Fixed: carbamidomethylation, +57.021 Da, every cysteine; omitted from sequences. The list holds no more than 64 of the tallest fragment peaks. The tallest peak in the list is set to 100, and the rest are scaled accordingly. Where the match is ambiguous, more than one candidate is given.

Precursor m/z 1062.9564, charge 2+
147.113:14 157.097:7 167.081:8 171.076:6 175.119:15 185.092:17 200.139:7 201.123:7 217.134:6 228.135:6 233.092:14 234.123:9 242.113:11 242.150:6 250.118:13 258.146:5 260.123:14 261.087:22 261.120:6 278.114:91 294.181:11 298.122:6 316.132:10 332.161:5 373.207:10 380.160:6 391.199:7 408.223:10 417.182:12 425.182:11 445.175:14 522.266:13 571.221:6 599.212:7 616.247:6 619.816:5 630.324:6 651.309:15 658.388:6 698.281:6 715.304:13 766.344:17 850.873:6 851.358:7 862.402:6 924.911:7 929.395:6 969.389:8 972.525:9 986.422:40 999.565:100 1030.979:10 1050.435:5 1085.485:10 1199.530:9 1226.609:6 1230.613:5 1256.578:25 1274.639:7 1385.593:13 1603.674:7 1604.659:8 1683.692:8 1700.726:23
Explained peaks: {"147.113": "y1+ +K", "294.181": "y2+ +F", "408.223": "y3+ +N", "522.266": "y4+ +N", "651.309": "y5+ +E", "766.344": "y6+ +D", "929.395": "y7+ +Y", "986.422": "y8+ +G", "1085.485": "y9+ +V", "1199.530": "y10+ +N", "1385.593": "y12+ +EG", "1603.674": "y14+ +SM", "1700.726": "y15+ +P", "850.873": "y15++", "278.114": "b2+ +YN", "425.182": "b3+ +F", "391.199": "y3-NH3+", "969.389": "y8-NH3+", "1683.692": "y15-NH3+", "261.087": "b2-NH3+", "250.118": "a2+", "157.097": "internal VG", "167.081": "internal PS-H2O", "185.092": "internal PS", "298.122": "internal PSM-H2O", "316.132": "internal PSM", "332.161": "internal FPS", "445.175": "internal PSME"}
Interpretation: YNFPSMEGNVGYDENNFK (99%)
Modifications: none
Monoisotopic mass: 2123.8895 Da
Matched intensity: 52%
Bond coverage: 14 of 17
Organism: Caenorhabditis elegans
Measured neutral mass: 2123.898 Da
Stretches of unproven order: Y1-N2, S5-M6, E7-G8

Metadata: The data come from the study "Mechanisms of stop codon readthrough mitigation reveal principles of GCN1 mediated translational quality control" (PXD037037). The study's record names Caenorhabditis elegans and Homo sapiens. The digest was prepared with trypsin. Instrument and fragmentation method: Q Exactive HF, HCD.